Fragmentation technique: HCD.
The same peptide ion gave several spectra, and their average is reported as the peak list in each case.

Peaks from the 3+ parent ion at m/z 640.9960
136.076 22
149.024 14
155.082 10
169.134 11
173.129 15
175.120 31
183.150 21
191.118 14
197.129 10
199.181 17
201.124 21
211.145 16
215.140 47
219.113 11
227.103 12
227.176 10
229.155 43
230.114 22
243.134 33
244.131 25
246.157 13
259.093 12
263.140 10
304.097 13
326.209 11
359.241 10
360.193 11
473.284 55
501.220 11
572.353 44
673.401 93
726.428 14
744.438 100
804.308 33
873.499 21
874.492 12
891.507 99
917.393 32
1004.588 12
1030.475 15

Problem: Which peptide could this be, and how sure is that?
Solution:
1) LEEEMGDLLFATVNLAR	99%

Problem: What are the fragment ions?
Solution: 173.129 -> int TV-CO; 175.120 -> y1; 191.118 -> int FA-CO; 199.181 -> int LL-CO; 201.124 -> int TV; 215.140 -> a2; 219.113 -> int FA; 227.176 -> int LL; 243.134 -> b2; 246.157 -> y2; 259.093 -> int EE; 304.097 -> int MGD; 359.241 -> y3; 473.284 -> y4; 501.220 -> b4; 572.353 -> y5; 673.401 -> y6; 726.428 -> y7-H2O; 744.438 -> y7; 804.308 -> b7; 873.499 -> y8-H2O; 874.492 -> y8-H2O isotope; 891.507 -> y8; 917.393 -> b8; 1004.588 -> y9; 1030.475 -> b9

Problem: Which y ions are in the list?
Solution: y1, y2, y3, y4, y5, y6, y7, y8 and y9.

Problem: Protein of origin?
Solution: Nucleoside triphosphate pyrophosphohydrolase (mazG, P0AEY3), residues 190 to 206.